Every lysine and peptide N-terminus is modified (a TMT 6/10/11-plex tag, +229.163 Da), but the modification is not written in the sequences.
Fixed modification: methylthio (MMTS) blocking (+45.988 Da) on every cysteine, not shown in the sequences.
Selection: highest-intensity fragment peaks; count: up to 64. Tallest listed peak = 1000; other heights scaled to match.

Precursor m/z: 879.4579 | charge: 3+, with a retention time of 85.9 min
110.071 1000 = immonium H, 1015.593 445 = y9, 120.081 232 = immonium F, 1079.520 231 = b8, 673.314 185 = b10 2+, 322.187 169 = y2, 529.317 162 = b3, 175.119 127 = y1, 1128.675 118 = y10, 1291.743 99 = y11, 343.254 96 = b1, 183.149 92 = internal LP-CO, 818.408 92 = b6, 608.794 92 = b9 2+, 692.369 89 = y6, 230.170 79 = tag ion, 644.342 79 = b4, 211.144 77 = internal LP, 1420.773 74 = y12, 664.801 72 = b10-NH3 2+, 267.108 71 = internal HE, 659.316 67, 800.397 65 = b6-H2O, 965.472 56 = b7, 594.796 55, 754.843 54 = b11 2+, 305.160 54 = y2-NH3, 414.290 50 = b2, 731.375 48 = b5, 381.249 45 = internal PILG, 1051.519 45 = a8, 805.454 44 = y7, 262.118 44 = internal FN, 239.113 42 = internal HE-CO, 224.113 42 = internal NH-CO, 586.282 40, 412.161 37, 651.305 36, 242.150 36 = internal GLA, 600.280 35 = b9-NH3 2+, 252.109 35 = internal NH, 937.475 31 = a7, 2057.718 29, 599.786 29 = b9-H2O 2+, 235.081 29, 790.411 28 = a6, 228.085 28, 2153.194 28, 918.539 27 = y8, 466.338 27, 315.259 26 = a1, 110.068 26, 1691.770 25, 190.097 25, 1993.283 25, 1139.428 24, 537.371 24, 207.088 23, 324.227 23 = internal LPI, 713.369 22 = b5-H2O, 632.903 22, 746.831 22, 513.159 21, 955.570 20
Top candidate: IAN(deam)DSSFNHEYLPILGLAEFR
Probability correct: 99%
Modifications: deamidation on N3
Explained intensity: 88%
Bond coverage: 17 of 20
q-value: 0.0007
Protein match: Aspartate aminotransferase (GOT1, A0A5F9D445)
Order not shown by the fragments: G16-E19

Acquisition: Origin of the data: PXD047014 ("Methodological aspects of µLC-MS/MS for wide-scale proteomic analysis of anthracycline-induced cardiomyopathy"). Species sampled: Oryctolagus cuniculus. Recorded for this sample: strain: New Zealand White; material: left ventricular myocardium; tmt channels: daunorubicin-treated and saline control, 3 animals each. Proteolysis was carried out with trypsin. Data were collected with HCD fragmentation on Q Exactive.